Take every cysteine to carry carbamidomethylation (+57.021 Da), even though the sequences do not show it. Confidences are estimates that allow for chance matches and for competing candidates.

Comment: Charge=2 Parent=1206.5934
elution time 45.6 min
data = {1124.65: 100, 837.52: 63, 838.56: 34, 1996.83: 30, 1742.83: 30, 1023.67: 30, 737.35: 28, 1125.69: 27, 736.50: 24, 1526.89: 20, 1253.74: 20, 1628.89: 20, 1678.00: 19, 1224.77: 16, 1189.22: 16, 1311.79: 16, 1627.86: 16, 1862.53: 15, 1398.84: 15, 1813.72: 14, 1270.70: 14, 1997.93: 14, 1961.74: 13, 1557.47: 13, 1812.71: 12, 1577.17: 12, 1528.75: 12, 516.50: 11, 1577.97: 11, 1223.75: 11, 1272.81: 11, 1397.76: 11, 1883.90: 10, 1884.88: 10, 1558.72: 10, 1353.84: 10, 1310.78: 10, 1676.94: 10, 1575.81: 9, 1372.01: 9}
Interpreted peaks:
516.50	y4
736.50	y6
837.52	y7
1023.67	y8
1124.65	y9
1223.75	y10
1310.78	y11
1397.76	y12
1526.89	y13
1627.86	y14
1812.71	y16
1883.90	y17
1996.83	y18
1575.81	b15
1676.94	b16
1270.70	b13-H2O
1558.72	b15-NH3
838.56	y7 iso1
1125.69	y9 iso1
1813.72	y16 iso1
1884.88	y17 iso1
1997.93	y18 iso1
Hits: {"LTSNIAANTESSVTWTGYVQNR": "secure"}
Modified residues: none
Theoretical neutral mass: 2411.1717 Da
Error: +0.2 ppm
Matched intensity: 63%
Cleavages seen: 13 of 21
Measured neutral mass: 2411.172 Da
Cleavage: one end was not made by the enzyme
Residues the ladder does not order: L1-N4, A7-N8, G17-Y18, V19-R22

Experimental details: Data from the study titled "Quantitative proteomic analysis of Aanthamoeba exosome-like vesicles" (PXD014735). The sample under study is from Acanthamoeba castellanii. The study characterises extracellular vesicles released by the free-living amoeba Acanthamoeba castellanii and tests their effects on host cells. Vesicles purified from culture supernatant were profiled by label-free LC-MS/MS proteomics in a single run. Conditions of this sample: strain: ATCC 30010; material: extracellular vesicles from culture supernatant; medium: PYG medium (proteose peptone yeast extract glucose); extract: exosome-like vesicle protein, trypsin digest, desalted. Digested with trypsin. These are CID spectra acquired on LTQ Orbitrap. The fragment scans are low resolution (about ±0.5 m/z).